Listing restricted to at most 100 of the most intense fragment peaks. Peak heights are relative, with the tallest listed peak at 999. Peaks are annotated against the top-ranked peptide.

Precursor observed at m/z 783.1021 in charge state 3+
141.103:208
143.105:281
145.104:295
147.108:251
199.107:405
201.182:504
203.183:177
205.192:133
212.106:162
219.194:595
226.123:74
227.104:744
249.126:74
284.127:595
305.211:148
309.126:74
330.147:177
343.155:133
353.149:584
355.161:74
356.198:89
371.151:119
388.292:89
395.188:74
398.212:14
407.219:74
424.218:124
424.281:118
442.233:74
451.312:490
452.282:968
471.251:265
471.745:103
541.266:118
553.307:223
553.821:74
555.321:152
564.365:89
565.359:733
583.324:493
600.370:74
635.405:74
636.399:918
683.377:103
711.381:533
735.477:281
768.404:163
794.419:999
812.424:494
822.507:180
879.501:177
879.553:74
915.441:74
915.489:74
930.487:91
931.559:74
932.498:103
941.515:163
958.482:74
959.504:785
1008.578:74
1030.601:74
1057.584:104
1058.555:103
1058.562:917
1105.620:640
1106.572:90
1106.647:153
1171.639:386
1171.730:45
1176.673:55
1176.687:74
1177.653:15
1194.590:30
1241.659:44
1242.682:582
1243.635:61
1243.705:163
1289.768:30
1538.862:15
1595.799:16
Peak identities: {"internal PE-CO": 199.107, "internal PE": 227.104, "whole tag": 305.211, "internal APEG": 355.161, "a1": 424.281, "y1": 451.312, "b1": 452.282, "y8 2+": 553.307, "a2": 555.321, "y2": 565.359, "b2": 583.324, "y3": 636.399, "a3": 683.377, "b3": 711.381, "y4": 735.477, "b4-H2O": 794.419, "b4": 812.424, "y5": 822.507, "b5": 959.504, "y7": 1008.578, "b6": 1058.562, "y8": 1105.620, "b7": 1171.639, "y9": 1176.673, "b8": 1242.682, "b12-NH3": 1595.799}
Likeliest peptide: [iTRAQ8plex]-FMQTFVLAPEGSVANK[iTRAQ8plex]
ID confidence: 99%
Molecular formula: C93[13C]14H171N25[15N]2O29S; Theoretical neutral mass: 2346.2867 Da; Mass error: -1.0 ppm; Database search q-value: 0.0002; Taxon: Homo sapiens; Neutral mass: 2346.284 Da; Order taken from the database: E10-G11

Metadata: The sample was prepared from Homo sapiens. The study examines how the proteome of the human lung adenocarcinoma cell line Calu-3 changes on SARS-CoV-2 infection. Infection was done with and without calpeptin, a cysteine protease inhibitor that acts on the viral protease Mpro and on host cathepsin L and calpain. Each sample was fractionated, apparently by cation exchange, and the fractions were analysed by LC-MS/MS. The sample: strain: Calu-3; material: cells. The peptides result from digestion with trypsin. Spectra from TripleTOF 5600.